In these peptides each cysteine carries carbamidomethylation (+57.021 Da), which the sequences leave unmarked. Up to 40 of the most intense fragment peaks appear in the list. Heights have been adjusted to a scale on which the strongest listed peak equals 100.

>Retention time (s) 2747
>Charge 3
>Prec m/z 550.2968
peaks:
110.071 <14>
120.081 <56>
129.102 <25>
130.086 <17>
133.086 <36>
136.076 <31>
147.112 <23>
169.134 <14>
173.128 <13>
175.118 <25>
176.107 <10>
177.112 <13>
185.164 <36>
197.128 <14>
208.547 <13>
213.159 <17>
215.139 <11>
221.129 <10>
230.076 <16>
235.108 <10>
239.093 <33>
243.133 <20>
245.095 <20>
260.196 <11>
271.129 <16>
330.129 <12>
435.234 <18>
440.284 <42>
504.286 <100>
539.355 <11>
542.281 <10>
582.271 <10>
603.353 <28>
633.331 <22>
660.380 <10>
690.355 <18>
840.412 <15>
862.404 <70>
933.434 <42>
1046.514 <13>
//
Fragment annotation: {"504.286": "b4", "862.404": "b8", "120.081": "Imm-F", "440.284": "y4-CH4SO", "933.434": "b9", "185.164": "internal LV-CO", "603.353": "y5", "129.102": "y1-H2O", "147.112": "y1", "633.331": "b5", "245.095": "internal PM(+15.99)", "243.133": "internal LE", "690.355": "b6", "130.086": "y1-NH3", "213.159": "internal LV", "230.076": "internal GGD", "197.128": "internal VP", "169.134": "internal VP-CO", "1046.514": "b10", "215.139": "internal LE-CO", "260.196": "y2", "539.355": "y5-CH4SO", "235.108": "internal FS"}
Peptide: RFSLEGGDALVPM(+15.99)LK, probability 0.99
PTMs: oxidation on M13
Chemical formula: C73H121N19O22S
Error: +1.9 ppm
Share of listed intensity explained: 69%
Precursor neutral mass: 1647.869 Da

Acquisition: Enzymatic digestion was performed using trypsin. Run on Q Exactive, fragmented with HCD.